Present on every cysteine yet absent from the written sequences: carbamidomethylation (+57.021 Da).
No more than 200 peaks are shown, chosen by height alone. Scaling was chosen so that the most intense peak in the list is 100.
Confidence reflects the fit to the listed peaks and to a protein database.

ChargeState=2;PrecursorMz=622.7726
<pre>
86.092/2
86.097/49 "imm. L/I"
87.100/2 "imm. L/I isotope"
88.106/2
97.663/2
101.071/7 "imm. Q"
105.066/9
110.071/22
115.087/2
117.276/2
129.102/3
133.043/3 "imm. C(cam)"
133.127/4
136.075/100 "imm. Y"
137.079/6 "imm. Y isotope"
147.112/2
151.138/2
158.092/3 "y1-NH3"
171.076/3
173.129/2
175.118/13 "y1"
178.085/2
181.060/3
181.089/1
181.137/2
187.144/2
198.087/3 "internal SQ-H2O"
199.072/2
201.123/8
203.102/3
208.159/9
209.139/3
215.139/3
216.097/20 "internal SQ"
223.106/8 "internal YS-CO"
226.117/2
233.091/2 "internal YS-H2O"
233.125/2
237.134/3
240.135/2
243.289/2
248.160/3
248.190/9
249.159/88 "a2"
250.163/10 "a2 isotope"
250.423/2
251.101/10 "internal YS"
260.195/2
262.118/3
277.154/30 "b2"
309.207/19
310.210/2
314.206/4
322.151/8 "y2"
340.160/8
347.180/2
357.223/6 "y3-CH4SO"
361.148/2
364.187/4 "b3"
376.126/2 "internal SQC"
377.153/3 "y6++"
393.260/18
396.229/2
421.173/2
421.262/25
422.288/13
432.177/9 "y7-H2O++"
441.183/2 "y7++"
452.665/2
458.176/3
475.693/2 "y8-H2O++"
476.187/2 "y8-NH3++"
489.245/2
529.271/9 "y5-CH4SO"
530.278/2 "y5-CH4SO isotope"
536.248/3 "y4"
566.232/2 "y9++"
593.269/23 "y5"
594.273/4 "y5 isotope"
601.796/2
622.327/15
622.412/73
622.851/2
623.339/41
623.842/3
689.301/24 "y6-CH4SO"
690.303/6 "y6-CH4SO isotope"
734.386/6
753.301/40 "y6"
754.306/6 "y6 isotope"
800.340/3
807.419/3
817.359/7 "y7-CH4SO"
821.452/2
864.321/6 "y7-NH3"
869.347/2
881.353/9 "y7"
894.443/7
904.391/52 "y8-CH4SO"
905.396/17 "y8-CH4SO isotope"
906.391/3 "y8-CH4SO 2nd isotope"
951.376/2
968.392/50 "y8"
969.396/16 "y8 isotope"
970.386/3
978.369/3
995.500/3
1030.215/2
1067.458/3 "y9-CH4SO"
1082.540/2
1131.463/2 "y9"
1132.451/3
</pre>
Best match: LYSQCGDVM[Oxidation]R
Confidence in the match: confident
Modifications: oxidation on M9 | Elemental formula: C50H81N15O18S2 | Theoretical neutral mass: 1243.5325 Da | Precursor error: -1.5 ppm | Explained intensity: 63% | Bonds covered: 8 of 9 | Observed mass: 1243.531 Da

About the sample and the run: The sample material stems from Homo sapiens. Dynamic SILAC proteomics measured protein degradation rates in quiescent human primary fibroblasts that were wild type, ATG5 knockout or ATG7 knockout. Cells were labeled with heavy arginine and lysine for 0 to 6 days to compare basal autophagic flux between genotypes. Recorded for this sample: strain: HCA2-hTert; material: primary fibroblasts; genotype: ATG5 knockout; treatment: heavy SILAC labeling (13C6 Arg, 13C6 Lys); time: 4 days of labeling; medium: SILAC MEM with 15% dialyzed FBS; setting: confluent quiescent culture; fraction: 3. Precursors were fragmented using HCD.